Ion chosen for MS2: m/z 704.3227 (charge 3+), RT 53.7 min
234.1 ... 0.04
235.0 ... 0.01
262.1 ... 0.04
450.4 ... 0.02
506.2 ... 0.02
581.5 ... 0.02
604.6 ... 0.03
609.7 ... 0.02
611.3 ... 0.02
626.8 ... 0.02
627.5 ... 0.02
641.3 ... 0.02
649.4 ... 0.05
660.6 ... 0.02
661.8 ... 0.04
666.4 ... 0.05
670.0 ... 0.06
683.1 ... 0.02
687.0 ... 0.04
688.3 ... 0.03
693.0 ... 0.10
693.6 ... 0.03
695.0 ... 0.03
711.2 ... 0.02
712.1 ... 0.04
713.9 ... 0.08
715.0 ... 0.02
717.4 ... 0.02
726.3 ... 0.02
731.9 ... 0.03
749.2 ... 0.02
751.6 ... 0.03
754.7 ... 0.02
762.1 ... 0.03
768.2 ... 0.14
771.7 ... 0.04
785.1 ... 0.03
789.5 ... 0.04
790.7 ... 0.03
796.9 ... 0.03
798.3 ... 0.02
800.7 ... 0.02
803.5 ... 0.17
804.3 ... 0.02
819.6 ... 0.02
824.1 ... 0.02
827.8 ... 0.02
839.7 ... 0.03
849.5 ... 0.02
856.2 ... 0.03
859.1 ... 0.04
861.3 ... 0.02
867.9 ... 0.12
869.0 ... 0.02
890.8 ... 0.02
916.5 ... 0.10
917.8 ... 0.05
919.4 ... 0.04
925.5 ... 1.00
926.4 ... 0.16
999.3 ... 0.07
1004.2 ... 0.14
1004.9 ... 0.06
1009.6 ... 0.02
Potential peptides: {"NFDEALVDYFC(cam)DEFKAK": "99%"}
Chemical formula: C96H135N21O31S | Calculated monoisotopic mass: 2109.9354 Da | Share of listed intensity explained: 47% | Bonds covered: 5 of 16 | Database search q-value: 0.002 | Protein match: Heat shock 70 kDa protein 4L (Hspa4l, F7F2F3) | Protein's organism: Rattus norvegicus | Residues whose order the peaks leave open: N1-F2, L6-V7, D8-K17
Annotated peaks: 925.5 is y15²⁺, 803.5 is y13²⁺, 768.2 is y12²⁺, 867.9 is y14²⁺, 916.5 is y15-H2O²⁺, 262.1 is b2, 234.1 is a2, 789.5 is b7, 661.8 is y10²⁺

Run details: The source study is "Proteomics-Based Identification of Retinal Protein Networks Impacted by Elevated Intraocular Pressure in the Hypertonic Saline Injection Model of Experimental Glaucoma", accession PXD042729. The sample comes from Rattus norvegicus. The sample: strain: Brown Norway; material: retina. Protein cleavage by trypsin. Data acquired on LTQ Orbitrap Velos. Low-resolution MS/MS; allow 0.5 m/z on fragment masses.